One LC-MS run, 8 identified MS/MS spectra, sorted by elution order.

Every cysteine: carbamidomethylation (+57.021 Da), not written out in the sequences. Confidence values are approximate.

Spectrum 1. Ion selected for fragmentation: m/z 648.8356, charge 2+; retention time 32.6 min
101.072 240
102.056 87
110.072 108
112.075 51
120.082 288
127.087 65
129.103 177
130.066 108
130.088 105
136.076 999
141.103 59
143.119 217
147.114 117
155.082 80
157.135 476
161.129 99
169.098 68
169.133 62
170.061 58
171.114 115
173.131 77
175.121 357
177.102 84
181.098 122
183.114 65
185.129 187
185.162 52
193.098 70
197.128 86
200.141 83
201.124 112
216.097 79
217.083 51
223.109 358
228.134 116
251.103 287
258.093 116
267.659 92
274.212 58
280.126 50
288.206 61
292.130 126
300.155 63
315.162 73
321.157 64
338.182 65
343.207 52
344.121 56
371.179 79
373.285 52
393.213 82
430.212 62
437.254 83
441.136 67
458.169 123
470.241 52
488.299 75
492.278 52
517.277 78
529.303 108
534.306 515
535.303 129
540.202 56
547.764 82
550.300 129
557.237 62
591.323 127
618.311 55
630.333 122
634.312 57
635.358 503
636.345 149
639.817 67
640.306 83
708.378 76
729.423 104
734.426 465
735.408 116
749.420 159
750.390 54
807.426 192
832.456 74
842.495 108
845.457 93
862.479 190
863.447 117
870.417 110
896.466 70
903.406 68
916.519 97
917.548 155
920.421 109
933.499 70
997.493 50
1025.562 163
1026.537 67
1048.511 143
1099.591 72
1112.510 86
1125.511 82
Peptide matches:
- ALDTM[+15.9949]NFDIIK 0.99
Mass error: +10.4 ppm | Explained intensity: 18% | Backbone bonds with an ion: 7 of 10
Fragment assignments: 120.082 = imm F, 129.103 = y1-H2O, 130.088 = y1-NH3, 147.114 = y1, 157.135 = a2, 185.129 = b2, 300.155 = b3, 373.285 = y3, 488.299 = y4, 547.764 = y9-H2O 2+, 639.817 = p-H2O 2+, 640.306 = p-NH3 2+, 749.420 = y6, 832.456 = y7-CH4SO, 896.466 = y7, 933.499 = y8-CH4SO, 997.493 = y8, 1112.510 = y9

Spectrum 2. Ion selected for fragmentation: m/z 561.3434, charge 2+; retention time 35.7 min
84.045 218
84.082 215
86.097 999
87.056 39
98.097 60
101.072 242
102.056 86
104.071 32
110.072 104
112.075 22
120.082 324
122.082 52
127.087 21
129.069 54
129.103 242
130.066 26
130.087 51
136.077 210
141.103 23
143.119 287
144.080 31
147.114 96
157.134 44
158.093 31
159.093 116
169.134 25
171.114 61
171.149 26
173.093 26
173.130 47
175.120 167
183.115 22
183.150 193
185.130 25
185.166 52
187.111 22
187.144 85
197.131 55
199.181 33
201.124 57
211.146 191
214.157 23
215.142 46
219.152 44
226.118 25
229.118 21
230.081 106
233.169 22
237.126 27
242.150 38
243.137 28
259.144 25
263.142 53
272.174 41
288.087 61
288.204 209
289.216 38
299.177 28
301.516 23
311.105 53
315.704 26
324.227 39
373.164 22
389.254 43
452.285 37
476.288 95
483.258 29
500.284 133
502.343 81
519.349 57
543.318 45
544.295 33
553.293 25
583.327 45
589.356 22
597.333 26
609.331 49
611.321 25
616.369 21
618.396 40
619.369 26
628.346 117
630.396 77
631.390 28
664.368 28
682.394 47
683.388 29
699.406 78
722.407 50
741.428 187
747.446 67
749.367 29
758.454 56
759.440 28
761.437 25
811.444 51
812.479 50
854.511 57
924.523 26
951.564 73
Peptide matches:
- VPAILAGLDPR 0.85
- other 0.15
Mass error: +10.5 ppm | Explained intensity: 25% | Backbone bonds with an ion: 7 of 10
Fragment assignments: 86.097 = imm L/I, 158.093 = y1-NH3, 169.134 = a2, 175.120 = y1, 197.131 = b2, 242.150 = int. LAG, 272.174 = y2, 483.258 = y4-NH3, 500.284 = y4, 611.321 = y6-NH3, 628.346 = y6, 741.428 = y7, 854.511 = y8

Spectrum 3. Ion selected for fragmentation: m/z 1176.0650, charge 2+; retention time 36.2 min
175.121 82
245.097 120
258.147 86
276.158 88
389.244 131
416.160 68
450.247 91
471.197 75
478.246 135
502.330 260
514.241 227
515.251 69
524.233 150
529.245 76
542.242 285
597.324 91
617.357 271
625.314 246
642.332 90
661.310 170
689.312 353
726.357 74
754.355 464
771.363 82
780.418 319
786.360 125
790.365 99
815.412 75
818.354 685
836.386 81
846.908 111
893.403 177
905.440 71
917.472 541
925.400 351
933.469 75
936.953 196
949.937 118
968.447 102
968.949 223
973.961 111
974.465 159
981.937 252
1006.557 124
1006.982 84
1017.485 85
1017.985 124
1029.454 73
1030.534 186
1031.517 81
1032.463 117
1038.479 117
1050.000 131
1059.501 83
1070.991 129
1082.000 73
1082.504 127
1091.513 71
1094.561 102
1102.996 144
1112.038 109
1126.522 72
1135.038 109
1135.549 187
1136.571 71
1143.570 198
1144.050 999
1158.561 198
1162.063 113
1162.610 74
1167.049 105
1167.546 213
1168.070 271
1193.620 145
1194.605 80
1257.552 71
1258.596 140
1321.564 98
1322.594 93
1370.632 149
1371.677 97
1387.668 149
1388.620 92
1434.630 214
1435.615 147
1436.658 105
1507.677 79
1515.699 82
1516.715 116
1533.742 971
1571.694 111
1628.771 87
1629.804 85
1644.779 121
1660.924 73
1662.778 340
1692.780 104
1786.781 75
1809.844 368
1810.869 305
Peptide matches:
- VAM[+15.9949]SHFEPNEYIHYDLLEK 0.99
Mass error: +9.1 ppm | Explained intensity: 62% | Backbone bonds with an ion: 16 of 18
Fragment assignments: 258.147 = y2-H2O, 276.158 = y2, 389.244 = y3, 416.160 = int. HYD, 502.330 = y4, 514.241 = a5, 524.233 = b5-H2O, 529.245 = int. IHYD, 542.242 = b5, 597.324 = y9 2+, 617.357 = y5, 625.314 = b6-CH4SO, 661.310 = a6, 689.312 = b6, 754.355 = b7-CH4SO, 780.418 = y6, 786.360 = b13 2+, 818.354 = b7, 905.440 = y14 2+, 917.472 = y7, 925.400 = b15 2+, 973.961 = y15 2+, 974.465 = y15 2+ isotope, 981.937 = b16 2+, 1017.485 = y16 2+, 1017.985 = y16 2+ isotope, 1029.454 = b9, 1038.479 = b17 2+, 1082.000 = y17-H2O 2+, 1082.504 = y17-NH3 2+, 1102.996 = b18 2+, 1126.522 = y18 2+, 1144.050 = p-CH4SO 2+, 1167.049 = p-H2O 2+, 1167.546 = p-NH3 2+, 1193.620 = y9, 1257.552 = b11-CH4SO, 1321.564 = b11, 1370.632 = b12-CH4SO, 1434.630 = b12, 1516.715 = y12-NH3, 1533.742 = y12, 1571.694 = b13, 1644.779 = y13-H2O, 1662.778 = y13, 1809.844 = y14

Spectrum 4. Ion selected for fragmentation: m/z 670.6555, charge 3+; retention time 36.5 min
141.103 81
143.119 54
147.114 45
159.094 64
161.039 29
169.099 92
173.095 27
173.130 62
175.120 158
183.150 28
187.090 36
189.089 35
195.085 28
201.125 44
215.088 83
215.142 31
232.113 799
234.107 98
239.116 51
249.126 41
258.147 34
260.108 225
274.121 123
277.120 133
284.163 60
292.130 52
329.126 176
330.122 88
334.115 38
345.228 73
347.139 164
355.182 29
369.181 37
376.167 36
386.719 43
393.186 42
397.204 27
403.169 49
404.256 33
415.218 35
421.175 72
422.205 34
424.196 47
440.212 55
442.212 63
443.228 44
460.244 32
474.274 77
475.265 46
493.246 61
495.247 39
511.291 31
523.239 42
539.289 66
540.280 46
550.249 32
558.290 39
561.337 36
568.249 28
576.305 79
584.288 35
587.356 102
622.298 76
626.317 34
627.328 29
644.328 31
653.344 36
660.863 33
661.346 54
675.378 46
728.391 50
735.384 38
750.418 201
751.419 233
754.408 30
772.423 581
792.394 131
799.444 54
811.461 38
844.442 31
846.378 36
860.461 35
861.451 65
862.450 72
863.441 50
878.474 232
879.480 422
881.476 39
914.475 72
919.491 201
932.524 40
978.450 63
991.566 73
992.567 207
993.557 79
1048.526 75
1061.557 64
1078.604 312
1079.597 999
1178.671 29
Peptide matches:
- TSLPAWSAAM[+15.9949]DAGLEAM[+15.9949]QK 0.90
Mass error: +10.6 ppm | Explained intensity: 8% | Backbone bonds with an ion: 9 of 18
Fragment assignments: 147.114 = y1, 159.094 = imm W, 189.089 = b2, 258.147 = y2-NH3, 284.163 = b3-H2O, 422.205 = y3, 493.246 = y4, 558.290 = y5-CH4SO, 622.298 = y5, 735.384 = y6, 792.394 = y7, 846.378 = y16-NH3 2+, 863.441 = y8, 978.450 = y9
Probable co-eluting peptide: CVSIQYLEAVR (2+, m/z 669.35): 175.120 = y1, 260.108 = b2, 345.228 = y3, 347.139 = b3, 474.274 = y4, 587.356 = y5, 750.418 = y6, 991.566 = y8, 1078.604 = y9

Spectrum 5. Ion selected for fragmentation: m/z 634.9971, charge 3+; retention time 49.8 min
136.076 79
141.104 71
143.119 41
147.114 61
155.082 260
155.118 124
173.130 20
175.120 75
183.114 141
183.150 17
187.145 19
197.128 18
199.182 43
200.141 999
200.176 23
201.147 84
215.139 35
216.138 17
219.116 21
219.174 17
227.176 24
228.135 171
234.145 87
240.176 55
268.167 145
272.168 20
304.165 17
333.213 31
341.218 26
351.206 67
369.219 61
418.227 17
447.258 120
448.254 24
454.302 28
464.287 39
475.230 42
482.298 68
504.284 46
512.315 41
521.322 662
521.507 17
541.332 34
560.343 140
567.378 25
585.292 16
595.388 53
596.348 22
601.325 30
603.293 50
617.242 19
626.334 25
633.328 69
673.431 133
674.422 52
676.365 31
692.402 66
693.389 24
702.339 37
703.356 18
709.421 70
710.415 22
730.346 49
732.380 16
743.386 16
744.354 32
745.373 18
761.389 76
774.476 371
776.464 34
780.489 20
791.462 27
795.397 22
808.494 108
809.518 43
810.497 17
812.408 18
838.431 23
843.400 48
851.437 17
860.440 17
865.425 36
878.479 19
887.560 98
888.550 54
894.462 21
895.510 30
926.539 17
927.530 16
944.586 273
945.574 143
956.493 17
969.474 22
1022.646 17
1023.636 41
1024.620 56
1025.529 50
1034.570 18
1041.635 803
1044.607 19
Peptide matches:
- DSNYHLLLSVQESLER 0.90
Mass error: +11.1 ppm | Explained intensity: 7% | Backbone bonds with an ion: 9 of 15
Fragment assignments: 136.076 = imm Y, 175.120 = y1, 304.165 = y2, 504.284 = y4, 617.242 = b5, 633.328 = y5, 743.386 = y6-H2O, 744.354 = y6-NH3, 761.389 = y6, 843.400 = b7, 894.462 = y15 2+, 956.493 = b8, 1025.529 = b9-H2O
Probable co-eluting peptide: NIPGITLLNVSK (2+, m/z 634.89): 147.114 = y1, 228.135 = b2, 234.145 = y2, 447.258 = y4, 560.343 = y5, 596.348 = b6, 673.431 = y6, 774.476 = y7, 887.560 = y8, 944.586 = y9, 1041.635 = y10

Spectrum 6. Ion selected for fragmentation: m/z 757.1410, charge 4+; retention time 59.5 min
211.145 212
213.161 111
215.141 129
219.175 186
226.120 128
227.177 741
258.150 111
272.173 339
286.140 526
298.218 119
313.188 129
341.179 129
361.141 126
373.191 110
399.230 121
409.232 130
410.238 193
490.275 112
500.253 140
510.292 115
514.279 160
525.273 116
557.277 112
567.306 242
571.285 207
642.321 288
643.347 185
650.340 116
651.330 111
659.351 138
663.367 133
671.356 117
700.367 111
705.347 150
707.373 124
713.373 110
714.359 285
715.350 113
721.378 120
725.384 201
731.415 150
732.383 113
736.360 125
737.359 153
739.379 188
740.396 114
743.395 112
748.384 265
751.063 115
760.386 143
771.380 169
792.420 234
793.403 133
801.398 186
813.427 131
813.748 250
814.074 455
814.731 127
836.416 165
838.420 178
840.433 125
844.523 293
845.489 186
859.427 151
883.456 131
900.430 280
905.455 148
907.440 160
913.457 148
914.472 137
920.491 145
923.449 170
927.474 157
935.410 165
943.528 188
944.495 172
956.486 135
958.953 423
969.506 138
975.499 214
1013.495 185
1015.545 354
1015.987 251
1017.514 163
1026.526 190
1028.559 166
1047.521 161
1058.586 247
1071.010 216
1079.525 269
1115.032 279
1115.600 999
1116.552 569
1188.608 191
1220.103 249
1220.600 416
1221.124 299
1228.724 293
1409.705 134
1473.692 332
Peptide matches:
- LLASSDPLAQIAEDKPYAELWM[+15.9949]GTHPR 0.99
Mass error: +11.0 ppm | Explained intensity: 31% | Backbone bonds with an ion: 14 of 26
Fragment assignments: 227.177 = b2, 272.173 = y2, 298.218 = b3, 313.188 = int. LAQ, 409.232 = y3, 410.238 = int. PLAQ, 500.253 = int. AELW, 567.306 = y5, 650.340 = y6-CH4SO, 737.359 = y12 2+, 801.398 = y13 2+, 813.748 = y21 3+, 836.416 = y7-CH4SO, 900.430 = y7, 923.449 = y15 2+, 958.953 = y16 2+, 1013.495 = y8, 1047.521 = y18-CH4SO 2+, 1071.010 = y18-NH3 2+, 1079.525 = y18 2+, 1115.032 = y19 2+, 1220.103 = y21 2+, 1220.600 = y21 2+ isotope, 1221.124 = b22-H2O 2+, 1409.705 = y12-CH4SO, 1473.692 = y12

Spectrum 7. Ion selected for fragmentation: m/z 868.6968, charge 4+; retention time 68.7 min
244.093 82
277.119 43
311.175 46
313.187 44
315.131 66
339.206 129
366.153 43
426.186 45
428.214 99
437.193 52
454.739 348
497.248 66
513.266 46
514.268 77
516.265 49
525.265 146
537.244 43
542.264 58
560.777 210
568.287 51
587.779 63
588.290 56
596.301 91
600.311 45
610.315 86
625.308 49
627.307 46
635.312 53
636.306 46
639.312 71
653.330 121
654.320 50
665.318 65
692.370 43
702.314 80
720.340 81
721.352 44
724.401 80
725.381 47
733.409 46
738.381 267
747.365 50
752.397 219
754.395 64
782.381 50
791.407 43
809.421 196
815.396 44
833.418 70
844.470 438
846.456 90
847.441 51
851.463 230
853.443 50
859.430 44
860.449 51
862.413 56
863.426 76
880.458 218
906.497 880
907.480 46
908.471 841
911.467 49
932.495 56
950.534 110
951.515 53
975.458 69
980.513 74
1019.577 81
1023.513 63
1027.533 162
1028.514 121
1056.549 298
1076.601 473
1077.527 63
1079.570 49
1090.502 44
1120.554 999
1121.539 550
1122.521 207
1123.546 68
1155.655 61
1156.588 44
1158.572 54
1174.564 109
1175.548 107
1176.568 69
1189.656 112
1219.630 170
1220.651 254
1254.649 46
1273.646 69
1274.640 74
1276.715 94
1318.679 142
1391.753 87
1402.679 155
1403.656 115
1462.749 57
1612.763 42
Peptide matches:
- ALQDPNVAAFM[+15.9949]VEPIQGEAGVVVPDPGYLM[+15.9949]GVR 0.99
Mass error: +10.6 ppm | Explained intensity: 46% | Backbone bonds with an ion: 17 of 32
Fragment assignments: 311.175 = int. PNV, 313.187 = b3, 315.131 = int. QGE, 339.206 = int. PIQ, 366.153 = int. AFM[+15.9949], 428.214 = b4, 454.739 = y8 2+, 525.265 = b5, 560.777 = y10 2+, 610.315 = y11 2+, 639.312 = b6, 721.352 = b7-NH3, 738.381 = b7, 754.395 = y6, 791.407 = b8-H2O, 809.421 = b8, 844.470 = y8-CH4SO, 863.426 = b9-NH3, 880.458 = b9, 908.471 = y8, 1023.513 = y9, 1027.533 = b10, 1056.549 = y10-CH4SO, 1120.554 = y10, 1174.564 = b11, 1219.630 = y11, 1273.646 = b12, 1274.640 = b12 isotope, 1318.679 = y12, 1402.679 = b13

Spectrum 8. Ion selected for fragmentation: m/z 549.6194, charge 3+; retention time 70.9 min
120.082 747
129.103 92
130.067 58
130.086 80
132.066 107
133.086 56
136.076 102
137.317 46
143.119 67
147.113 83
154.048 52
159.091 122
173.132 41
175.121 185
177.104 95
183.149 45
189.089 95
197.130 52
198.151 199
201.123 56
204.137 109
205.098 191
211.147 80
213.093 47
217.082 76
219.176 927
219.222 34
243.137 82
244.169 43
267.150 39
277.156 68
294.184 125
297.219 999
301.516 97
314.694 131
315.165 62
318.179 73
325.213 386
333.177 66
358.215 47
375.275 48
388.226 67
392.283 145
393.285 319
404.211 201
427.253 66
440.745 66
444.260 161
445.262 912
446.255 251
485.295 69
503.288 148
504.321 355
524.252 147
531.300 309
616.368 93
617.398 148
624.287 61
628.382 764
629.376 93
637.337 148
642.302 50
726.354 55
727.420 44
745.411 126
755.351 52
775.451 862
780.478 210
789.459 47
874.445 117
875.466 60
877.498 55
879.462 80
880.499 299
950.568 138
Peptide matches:
- SEWGSLLEELVAEGK 0.90
Mass error: +10.0 ppm | Explained intensity: 12% | Backbone bonds with an ion: 9 of 14
Fragment assignments: 129.103 = y1-H2O, 130.086 = y1-NH3, 147.113 = y1, 159.091 = imm W, 189.089 = a2, 204.137 = y2, 217.082 = b2, 243.137 = y5-H2O 2+, 315.165 = y3-H2O, 333.177 = y3, 404.211 = y4, 503.288 = y5, 616.368 = y6, 745.411 = y7, 874.445 = y8

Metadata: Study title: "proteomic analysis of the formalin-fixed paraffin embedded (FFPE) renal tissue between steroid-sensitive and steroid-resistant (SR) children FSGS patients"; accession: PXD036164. Sampled organism(s): Homo sapiens. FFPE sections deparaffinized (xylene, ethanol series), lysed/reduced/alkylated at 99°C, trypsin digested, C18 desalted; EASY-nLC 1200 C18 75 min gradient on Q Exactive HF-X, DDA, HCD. The protease used was trypsin. The data were collected using HCD fragmentation.